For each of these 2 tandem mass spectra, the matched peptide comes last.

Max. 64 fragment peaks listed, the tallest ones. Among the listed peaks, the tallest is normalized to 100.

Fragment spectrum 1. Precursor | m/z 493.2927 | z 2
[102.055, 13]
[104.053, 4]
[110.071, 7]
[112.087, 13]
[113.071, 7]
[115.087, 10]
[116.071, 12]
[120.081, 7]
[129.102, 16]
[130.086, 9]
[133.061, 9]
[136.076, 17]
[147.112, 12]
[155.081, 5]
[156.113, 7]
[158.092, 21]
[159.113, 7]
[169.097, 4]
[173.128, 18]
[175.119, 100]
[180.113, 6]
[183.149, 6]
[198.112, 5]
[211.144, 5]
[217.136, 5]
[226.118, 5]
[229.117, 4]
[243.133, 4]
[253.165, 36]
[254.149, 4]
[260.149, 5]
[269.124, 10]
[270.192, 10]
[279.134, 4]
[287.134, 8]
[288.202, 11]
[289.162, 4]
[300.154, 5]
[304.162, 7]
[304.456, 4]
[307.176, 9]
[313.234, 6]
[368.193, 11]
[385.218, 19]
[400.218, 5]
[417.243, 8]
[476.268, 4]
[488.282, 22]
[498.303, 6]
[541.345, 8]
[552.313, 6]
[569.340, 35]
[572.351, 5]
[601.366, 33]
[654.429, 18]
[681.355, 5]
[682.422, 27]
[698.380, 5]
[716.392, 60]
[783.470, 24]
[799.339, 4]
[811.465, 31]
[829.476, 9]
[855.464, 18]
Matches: {"RIAEVLER": "95%"}
Identified fragments: y1 +R 175.12, y2 +E 304.16, y3 +L 417.24, y6 +AEV 716.39, y7 +I 829.48, b2 +RI 270.19, b5 +AEV 569.34, b6 +L 682.42, b7 +E 811.47, y1-17 158.09, y2-17 287.13, y3-17 400.22, y4-18 498.30, y6-18 698.38, b2-17 253.17, b5-17 552.31, a3 313.23, a5 541.35, a6 654.43, a7 783.47, int EV 229.12, int LE 243.13, int AEV 300.15, Imm-E 102.06, Imm-R-17 112.09

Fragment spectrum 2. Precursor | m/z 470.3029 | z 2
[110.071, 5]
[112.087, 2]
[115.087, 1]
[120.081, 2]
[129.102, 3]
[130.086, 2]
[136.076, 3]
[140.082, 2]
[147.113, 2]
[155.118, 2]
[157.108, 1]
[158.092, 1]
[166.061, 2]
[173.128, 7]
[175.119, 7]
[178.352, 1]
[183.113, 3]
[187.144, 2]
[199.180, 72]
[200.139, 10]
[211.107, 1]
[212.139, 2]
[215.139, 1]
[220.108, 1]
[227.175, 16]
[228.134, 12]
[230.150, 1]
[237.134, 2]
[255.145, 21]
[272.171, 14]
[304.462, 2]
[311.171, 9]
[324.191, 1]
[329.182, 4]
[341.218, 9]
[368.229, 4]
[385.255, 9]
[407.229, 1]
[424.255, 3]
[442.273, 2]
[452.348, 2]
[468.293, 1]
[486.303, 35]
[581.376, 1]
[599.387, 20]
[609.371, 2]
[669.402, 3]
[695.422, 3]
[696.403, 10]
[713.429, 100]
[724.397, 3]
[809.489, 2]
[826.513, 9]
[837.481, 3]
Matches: {"LINLTLPR": "99%"}
Identified fragments: y1 +R 175.12, y2 +P 272.17, y3 +L 385.26, y4 +T 486.30, y5 +L 599.39, y6 +N 713.43, y7 +I 826.51, b2 +LI 227.18, b3 +N 341.22, y1-18 157.11, y1-17 158.09, y2-17 255.15, y3-17 368.23, y4-18 468.29, y5-18 581.38, y6-18 695.42, y6-17 696.40, y7-17 809.49, b3-17 324.19, a2 199.18, int LT-28 187.14, int IN-28 200.14, int LT 215.14, int IN 228.13, int NLT-18 311.17, int NLT 329.18, Imm-R-17 112.09

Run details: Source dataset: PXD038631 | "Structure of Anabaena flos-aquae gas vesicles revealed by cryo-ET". Sample species: Dolichospermum flos-aquae 04-10. Cross-linking mass spectrometry of purified native gas vesicles from Anabaena flos-aquae, used to support a cryo-electron tomography structure of the gas vesicle shell. Two runs, one per cross-linker (BS3 or DSSO). Experimental condition: material: purified gas vesicles; treatment: cross-linker BS3. The proteins had been digested by trypsin. Fragmentation: HCD; instrument: Q Exactive HF.